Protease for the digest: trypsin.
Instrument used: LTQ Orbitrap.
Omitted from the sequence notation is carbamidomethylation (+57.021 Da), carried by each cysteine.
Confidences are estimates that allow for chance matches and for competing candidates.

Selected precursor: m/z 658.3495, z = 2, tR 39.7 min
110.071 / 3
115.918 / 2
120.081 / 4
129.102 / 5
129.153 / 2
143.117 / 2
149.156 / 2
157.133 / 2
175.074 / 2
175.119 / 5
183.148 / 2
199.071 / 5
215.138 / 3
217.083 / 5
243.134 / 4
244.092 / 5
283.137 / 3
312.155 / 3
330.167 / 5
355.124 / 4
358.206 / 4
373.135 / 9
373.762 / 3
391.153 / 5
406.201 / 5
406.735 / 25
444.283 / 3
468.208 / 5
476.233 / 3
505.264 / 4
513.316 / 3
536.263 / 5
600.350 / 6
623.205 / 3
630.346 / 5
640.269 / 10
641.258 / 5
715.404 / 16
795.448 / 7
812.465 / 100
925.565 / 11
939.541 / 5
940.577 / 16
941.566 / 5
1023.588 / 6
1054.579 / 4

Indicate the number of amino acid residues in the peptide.
It has 13 residues.

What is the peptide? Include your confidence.
SSSELPPLVGSSR
Match confidence: 0.99
Not ruled out: none close

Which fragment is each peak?
b2 = 175.074, y1 = 175.119, int SE-H2O = 199.071, int EL-CO = 215.138, int SE = 217.083, int EL = 243.134, b3-H2O = 244.092, int SEL-H2O = 312.155, int SEL = 330.167, y7^2+ = 358.206, b4-H2O = 373.135, b4 = 391.153, y4 = 406.201, y8^2+ = 406.735, y5 = 505.264, y6-H2O = 600.350, y7 = 715.404, y8-NH3 = 795.448, y8 = 812.465, y9 = 925.565, y10 = 1054.579

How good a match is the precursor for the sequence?
By calculation the m/z is 658.3462, which means an error of +4.9 ppm.

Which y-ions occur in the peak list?
y1, y4, y5, y7, y8, y9 and y10.

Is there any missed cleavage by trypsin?
It has none.

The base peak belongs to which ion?
m/z 812.465 is due to y8, that is, the last 8 residues (PPLVGSSR), charge 1+.